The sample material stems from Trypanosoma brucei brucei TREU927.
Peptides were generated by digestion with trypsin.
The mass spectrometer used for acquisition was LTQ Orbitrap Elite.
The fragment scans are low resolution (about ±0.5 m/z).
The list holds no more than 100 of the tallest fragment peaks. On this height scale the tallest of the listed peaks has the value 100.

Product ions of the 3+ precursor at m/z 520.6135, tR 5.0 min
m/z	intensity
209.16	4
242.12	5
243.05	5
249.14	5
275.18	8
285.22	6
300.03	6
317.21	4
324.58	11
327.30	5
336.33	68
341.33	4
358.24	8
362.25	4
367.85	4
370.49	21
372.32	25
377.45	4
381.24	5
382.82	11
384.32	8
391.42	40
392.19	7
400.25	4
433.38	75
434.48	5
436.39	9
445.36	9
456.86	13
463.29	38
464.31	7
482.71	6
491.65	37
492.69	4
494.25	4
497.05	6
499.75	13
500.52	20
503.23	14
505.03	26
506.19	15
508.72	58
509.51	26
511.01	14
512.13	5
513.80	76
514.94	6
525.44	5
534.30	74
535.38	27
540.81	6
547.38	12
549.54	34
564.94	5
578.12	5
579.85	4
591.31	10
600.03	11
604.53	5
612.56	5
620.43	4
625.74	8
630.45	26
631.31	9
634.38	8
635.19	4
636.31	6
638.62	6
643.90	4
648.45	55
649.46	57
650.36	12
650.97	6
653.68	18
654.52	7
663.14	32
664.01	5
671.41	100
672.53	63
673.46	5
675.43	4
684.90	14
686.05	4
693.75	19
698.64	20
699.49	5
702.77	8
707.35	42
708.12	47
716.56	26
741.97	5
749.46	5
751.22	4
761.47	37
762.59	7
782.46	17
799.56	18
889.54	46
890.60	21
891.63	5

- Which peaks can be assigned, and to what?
  m/z 275.18: y3
m/z 362.25: y4
m/z 463.29: y5
m/z 534.30: y6
m/z 671.41: y7
m/z 336.33: y7++
m/z 799.56: y8
m/z 456.86: y9++
m/z 285.22: b2
m/z 384.32: b3
m/z 547.38: b4
m/z 648.45: b5
m/z 761.47: b6
m/z 889.54: b7
m/z 513.80: b8++
m/z 549.54: b9++
m/z 600.03: b10++
m/z 707.35: b13++
m/z 782.46: y8-NH3
m/z 436.39: b7-H2O++
m/z 505.03: b8-H2O++
m/z 698.64: b13-H2O++
m/z 445.36: b7++ or y5-H2O
m/z 464.31: y5 13C
m/z 535.38: y6 13C
m/z 762.59: b6 13C
m/z 890.60: b7 13C

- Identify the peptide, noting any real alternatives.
  RQVYTLQHATSGAK (99%)

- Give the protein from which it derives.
  Uncharacterized protein (Tb06.4M18.520, Q584T8), residues 103 to 116.

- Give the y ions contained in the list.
  y3, y4, y5, y6, y7, y8 and y9.

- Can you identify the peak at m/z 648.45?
  m/z 648.45 is b5: the first 5 residues (RQVYT), charge 1+.

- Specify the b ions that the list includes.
  b2, b3, b4, b5, b6, b7, b8, b9, b10 and b13.